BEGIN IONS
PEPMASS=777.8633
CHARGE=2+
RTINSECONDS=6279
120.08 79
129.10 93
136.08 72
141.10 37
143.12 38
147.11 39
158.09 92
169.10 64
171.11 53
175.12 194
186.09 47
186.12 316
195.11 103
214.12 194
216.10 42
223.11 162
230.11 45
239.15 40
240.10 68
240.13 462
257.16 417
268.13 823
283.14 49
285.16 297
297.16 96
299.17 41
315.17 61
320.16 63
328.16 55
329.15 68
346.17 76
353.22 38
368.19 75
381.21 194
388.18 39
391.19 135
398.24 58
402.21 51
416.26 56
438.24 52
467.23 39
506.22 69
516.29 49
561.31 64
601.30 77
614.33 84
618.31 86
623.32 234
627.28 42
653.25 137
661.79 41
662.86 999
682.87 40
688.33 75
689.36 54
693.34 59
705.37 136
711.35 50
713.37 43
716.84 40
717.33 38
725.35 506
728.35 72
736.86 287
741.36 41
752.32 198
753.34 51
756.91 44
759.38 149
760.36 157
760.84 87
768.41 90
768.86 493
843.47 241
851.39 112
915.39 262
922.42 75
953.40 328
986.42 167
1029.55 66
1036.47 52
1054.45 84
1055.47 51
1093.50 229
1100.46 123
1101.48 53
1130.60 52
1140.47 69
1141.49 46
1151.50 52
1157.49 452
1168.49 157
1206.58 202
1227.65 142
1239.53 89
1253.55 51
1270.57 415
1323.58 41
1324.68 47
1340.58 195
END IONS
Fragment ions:
- immonium Y, 136.08
- a1, 158.09
- y1, 175.12
- b1, 186.09
- a2, 257.16
- b2-NH3, 268.13
- b2, 285.16
- b3-NH3, 381.21
- y3, 391.19
- b3, 398.24
- b4-NH3, 438.24
- y4, 506.22
- b6-NH3, 623.32
- y11-NH3++, 627.28
- y5, 653.25
- y6-CH4SO, 688.33
- y6, 752.32
- p-H2O++, 768.86
- y7-CH4SO, 851.39
- y7, 915.39
- y8-CH4SO, 922.42
- y8, 986.42
- y9-CH4SO, 1036.47
- y10-CH4SO, 1093.50
- y9, 1100.46
- y10-NH3, 1140.47
- y10, 1157.49
- y11-CH4SO, 1206.58
- y11-NH3, 1253.55
- y11, 1270.57
Assignment: [+57.0215]-QVLGNAYVM[+15.9949]DSER
Confidence in the match: favoured

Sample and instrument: Recorded for this sample: organism: Synechococcus; treatment: cyanophage infection. The sample was digested using trypsin. For these measurements the instrument was Q Exactive and fragmentation was done by HCD.